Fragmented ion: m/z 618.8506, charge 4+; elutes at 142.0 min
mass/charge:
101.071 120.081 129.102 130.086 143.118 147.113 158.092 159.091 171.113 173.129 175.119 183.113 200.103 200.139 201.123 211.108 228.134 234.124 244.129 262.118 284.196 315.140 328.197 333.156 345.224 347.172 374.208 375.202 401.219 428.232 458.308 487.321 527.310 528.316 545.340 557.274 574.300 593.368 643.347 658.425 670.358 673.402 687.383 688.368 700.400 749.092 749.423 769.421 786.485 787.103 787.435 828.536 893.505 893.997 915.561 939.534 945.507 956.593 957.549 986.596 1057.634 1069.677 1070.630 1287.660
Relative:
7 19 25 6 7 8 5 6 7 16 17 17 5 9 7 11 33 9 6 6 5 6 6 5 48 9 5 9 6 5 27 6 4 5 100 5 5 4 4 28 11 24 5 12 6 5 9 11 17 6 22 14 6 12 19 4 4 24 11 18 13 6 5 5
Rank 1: LNFAQLKEEVDKAASGLLSIGLR (confidence 0.99)
Theoretical neutral mass: 2471.3748 Da
Explained intensity: 71%
Taxon: Mus musculus
Residues the ladder does not order: A4-Q5, K7-D11, G16-L17, G21-L22
Peak identities: 545.34 (y_5); 345.22 (y_3); 228.13 (b_2); 658.43 (y_6); 458.31 (y_4); 915.56 (y_9); 120.08 (F immonium); 986.60 (y_10); 183.11 (internal LS-18); 175.12 (y_1); 173.13 (internal LS-28); 828.54 (y_8); 1057.63 (y_11); 211.11 (b_2-17); 670.36 (b_6-17); 375.20 (b_3); 234.12 (internal NF-28); 749.42 (y_21^3+ 13C); 200.14 (a_2); 347.17 (internal FAQ); 201.12 (internal LS); 143.12 (internal GL-28); 101.07 (Q immonium); 171.11 (internal GL); 244.13 (internal DK); 893.51 (y_17^2+); 328.20 (y_3-17); 787.10 (y_22^3+); 262.12 (internal NF); 528.32 (y_5-17); 284.20 (internal GLL); 749.09 (y_21^3+); 574.30 (b_5); 158.09 (y_1-17); 428.23 (b_4-18); 333.16 (internal NFA); 557.27 (b_5-17); 200.10 (internal AQ); 1287.66 (b_11); 687.38 (b_6); 643.35 (b_18^3+); 593.37 (y_12^2+)
Another precursor seems to contribute: EGKPYLVLGLLWQVIK, 3+, precursor 619.37. Ions: 147.11 (y_1); 487.32 (y_4); 673.40 (y_5); 688.37 (b_6); 786.49 (y_6); 787.44 (b_7); 956.59 (y_8); 1069.68 (y_9); 1070.63 (b_10)

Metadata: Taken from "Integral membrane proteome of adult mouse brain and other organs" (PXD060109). The sample was prepared from Mus musculus. Sample details: genotype: wild type; material: spleen; extract: integral membrane fraction (carbonate-extracted); time: adult. Enzyme used for proteolysis: trypsin.